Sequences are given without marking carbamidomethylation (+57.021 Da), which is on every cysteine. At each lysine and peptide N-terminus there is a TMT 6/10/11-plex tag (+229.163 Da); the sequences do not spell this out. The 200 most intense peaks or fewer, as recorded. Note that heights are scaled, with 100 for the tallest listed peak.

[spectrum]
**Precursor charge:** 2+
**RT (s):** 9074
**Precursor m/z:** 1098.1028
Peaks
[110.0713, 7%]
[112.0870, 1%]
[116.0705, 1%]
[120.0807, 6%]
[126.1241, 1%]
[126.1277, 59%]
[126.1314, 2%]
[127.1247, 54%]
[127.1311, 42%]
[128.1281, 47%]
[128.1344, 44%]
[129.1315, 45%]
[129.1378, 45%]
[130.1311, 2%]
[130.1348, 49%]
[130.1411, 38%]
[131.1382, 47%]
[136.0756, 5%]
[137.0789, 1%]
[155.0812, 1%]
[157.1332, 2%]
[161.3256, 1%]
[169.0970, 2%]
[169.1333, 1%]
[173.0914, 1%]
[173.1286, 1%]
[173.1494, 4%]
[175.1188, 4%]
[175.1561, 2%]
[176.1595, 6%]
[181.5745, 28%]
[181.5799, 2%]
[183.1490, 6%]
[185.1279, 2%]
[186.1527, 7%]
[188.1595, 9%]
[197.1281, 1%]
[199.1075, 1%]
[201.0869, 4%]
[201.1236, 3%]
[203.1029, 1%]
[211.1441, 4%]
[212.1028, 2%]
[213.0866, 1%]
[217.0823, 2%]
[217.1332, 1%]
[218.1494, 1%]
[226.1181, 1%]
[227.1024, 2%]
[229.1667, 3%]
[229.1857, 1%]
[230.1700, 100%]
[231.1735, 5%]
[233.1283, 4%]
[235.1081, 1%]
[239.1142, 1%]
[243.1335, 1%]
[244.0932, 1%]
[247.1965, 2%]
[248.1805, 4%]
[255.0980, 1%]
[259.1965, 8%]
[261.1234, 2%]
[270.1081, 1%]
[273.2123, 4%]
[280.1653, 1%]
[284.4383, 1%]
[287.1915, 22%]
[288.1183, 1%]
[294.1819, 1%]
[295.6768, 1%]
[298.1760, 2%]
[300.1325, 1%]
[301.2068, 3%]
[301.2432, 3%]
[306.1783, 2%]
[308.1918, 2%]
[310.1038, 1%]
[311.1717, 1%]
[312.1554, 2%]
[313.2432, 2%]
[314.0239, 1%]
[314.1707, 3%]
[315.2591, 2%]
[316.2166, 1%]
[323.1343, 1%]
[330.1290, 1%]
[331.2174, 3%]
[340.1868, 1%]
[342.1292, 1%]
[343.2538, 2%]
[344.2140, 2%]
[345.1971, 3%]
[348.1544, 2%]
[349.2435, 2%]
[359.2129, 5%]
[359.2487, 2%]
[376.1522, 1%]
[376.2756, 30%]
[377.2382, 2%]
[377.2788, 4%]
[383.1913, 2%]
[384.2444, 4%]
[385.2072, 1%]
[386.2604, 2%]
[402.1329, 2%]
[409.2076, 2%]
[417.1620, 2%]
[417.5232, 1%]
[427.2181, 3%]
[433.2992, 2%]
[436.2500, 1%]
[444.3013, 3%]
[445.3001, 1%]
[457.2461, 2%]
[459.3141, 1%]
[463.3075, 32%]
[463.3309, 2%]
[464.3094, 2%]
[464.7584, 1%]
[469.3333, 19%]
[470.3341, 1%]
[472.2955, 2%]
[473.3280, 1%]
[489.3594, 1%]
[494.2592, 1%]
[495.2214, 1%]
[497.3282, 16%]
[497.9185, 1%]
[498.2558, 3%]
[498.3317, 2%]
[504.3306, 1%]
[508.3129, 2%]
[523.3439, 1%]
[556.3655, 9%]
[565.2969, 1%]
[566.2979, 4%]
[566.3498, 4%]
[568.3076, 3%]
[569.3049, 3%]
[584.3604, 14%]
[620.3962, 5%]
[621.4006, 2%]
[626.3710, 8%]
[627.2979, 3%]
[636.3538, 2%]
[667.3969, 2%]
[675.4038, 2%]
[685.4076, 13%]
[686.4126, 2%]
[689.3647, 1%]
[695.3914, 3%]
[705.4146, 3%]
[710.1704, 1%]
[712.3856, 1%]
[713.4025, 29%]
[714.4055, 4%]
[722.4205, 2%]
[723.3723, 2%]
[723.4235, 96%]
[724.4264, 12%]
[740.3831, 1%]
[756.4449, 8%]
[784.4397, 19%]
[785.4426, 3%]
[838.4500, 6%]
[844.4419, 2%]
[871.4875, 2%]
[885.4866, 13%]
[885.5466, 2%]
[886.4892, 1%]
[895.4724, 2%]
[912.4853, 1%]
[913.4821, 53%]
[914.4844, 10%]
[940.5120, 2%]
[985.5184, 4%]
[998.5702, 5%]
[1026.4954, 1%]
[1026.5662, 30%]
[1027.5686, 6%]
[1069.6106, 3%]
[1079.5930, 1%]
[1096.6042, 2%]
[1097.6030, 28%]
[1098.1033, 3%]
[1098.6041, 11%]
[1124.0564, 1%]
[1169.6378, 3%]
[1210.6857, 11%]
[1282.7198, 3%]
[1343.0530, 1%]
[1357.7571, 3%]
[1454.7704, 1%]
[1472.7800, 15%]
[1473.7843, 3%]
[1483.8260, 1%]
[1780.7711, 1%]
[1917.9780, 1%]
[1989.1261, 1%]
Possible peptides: {"GPLSEAELALFDPYSK": "firm, 99%"}
Mods: only the fixed ones
Molecular formula: C96[13C]8H161N19[15N]2O30
Monoisotopic mass: 2194.1927 Da
Intensity explained: 81%
Cleavages seen: 14 of 15
Protein: Sorting nexin-15 (Snx15, Q91WE1)
Position in protein: 205-220
Measured neutral mass: 2194.191 Da
Order not shown by the fragments: A9-L10
Peak labels: F immonium 120.08; tag reporter 126.12; tag reporter 126.13; tag reporter 126.13; tag reporter 127.12; tag reporter 127.13; tag reporter 128.13; tag reporter 128.13; tag reporter 129.13; tag reporter 129.14; tag reporter 130.13; tag reporter 130.13; tag reporter 130.14; tag reporter 131.14; Y immonium 136.08; Y immonium 13C 137.08; int. LA-CO 157.13; int. EA-CO 173.09; int. LS-CO 173.13; int. PL-CO 183.15; int. LA 185.13; int. EA 201.09; int. LS 201.12; int. PL 211.14; int. DP 213.09; int. SE 217.08; intact tag 230.17; intact tag 13C 231.17; int. PY-CO 233.13; int. EL 243.13; a1 259.20; int. PY 261.12; int. SEA-H2O 270.11; int. PLS-H2O 280.17; b1 287.19; int. SEA 288.12; int. PLS 298.18; int. AEL 314.17; int. EAE 330.13; int. PYS 348.15; y1-NH3 359.25; int. DPY 376.15; y1 376.28; y1 13C 377.28; b2 384.24; int. AELA 385.21; int. SEAE 417.16; int. PLSE 427.22; y2-H2O 445.30; y2 463.31; y2 13C 464.31; a3 469.33; a3 13C 470.33; b3 497.33; int. PLSEA 498.26; b3 13C 498.33; a4 556.37; b4-H2O 566.35; b4 584.36; y3 626.37; int. PLSEAE 627.30; a5 685.41; a5 13C 686.41; b5-H2O 695.39; y4-H2O 705.41; b5 713.40; b5 13C 714.41; y4 723.42; y4 13C 724.43; a6 756.44; b6 784.44; b6 13C 785.44; y5 838.45; a7 885.49; a7 13C 886.49; b7-H2O 895.47; b7 913.48; b7 13C 914.48; y6 985.52; a8 998.57; b8 1026.57; b8 13C 1027.57; b9-H2O 1079.59; parent++ 1098.10; y8 1169.64; b10 1210.69; y9 1282.72; b11 1357.76; b12-H2O 1454.77; b12 1472.78; b12 13C 1473.78

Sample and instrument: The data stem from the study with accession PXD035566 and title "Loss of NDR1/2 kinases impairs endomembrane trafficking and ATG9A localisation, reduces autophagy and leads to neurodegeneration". The origin of the sample is Mus musculus. Experimental condition: strain: C57BL/6J background; material: hippocampus; time: postnatal day 20; extract: total proteome (phospho-enrichment flow-through), high-pH reversed-phase fraction; tmt mix: 5 control and 5 Ndr1/2 double knockout hippocampi; fraction: high-pH fraction 4. Protease: trypsin. Instrument: Orbitrap Eclipse, HCD.